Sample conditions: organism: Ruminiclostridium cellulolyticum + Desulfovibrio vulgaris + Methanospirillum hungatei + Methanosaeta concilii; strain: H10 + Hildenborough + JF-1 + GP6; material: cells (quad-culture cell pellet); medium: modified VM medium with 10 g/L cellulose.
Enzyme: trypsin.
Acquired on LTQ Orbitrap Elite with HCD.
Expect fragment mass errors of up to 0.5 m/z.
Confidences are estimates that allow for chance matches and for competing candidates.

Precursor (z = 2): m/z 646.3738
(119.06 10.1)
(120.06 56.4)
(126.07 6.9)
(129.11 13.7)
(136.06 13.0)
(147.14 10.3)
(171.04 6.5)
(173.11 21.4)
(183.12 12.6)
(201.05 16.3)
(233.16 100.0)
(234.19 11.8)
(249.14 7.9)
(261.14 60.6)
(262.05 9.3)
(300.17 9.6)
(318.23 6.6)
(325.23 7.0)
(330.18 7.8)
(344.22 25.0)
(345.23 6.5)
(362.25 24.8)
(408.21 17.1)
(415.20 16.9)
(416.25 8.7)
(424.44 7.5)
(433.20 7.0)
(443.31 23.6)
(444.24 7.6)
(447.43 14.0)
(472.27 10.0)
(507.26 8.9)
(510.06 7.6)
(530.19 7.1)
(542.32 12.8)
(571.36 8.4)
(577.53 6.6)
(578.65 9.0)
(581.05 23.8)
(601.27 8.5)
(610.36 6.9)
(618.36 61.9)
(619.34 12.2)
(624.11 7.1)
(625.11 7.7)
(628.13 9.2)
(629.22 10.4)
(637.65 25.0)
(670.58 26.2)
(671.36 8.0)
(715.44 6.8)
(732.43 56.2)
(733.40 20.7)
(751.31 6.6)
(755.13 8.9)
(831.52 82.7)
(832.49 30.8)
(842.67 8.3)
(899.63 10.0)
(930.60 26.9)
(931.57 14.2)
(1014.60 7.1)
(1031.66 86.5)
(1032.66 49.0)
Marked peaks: 147.14 y1, 408.21 y3, 618.36 y5, 732.43 y6, 831.52 y7, 930.60 y8, 1031.66 y9, 362.25 b3, 129.11 y1-H2O, 715.44 y6-NH3, 581.05 y10-H2O^2, 344.22 b3-H2O, 443.31 b4-H2O, 542.32 b5-H2O, 233.16 a2, 433.20 a4, 261.14 y2 or b2, 637.65 precursor-H2O^2, 120.06 F immonium, 619.34 y5 iso1, 733.40 y6 iso1, 832.49 y7 iso1, 931.57 y8 iso1, 1032.66 y9 iso1
Proposed peptide: LFTVVNPLFNK [99%]
Mods: none
Molecular formula: C63H98N14O15
Mass error: -0.4 ppm
Intensity explained: 68%
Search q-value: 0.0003
Source protein: 4Fe-4S ferredoxin iron-sulfur binding domain protein (Ccel_1102, B8HZW1)
Protein positions: 170-180
Observed mass: 1290.733 Da
Residues the ladder does not order: L1-F2, P7-L8, F9-N10